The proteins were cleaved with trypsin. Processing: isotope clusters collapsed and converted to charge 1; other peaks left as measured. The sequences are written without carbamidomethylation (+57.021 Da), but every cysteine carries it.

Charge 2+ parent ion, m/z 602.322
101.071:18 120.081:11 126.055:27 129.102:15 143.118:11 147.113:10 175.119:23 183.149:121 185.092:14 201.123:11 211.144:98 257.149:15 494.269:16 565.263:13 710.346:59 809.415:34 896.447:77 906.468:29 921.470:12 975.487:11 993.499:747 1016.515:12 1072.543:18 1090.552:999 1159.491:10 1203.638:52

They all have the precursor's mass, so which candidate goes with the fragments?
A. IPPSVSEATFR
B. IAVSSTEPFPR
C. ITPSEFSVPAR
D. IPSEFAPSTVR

A, peptide IPPSVSEATFR.

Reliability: 99%
Annotation: 175.12 y1 | 494.27 y4 | 710.35 y6 | 809.42 y7 | 896.45 y8 | 993.50 y9 | 1090.55 y10 | 211.14 b2 | 975.49 y9-H2O | 1072.54 y10-H2O | 183.15 a2 | 1203.64 prec | 185.09 internal PS | 120.08 imm F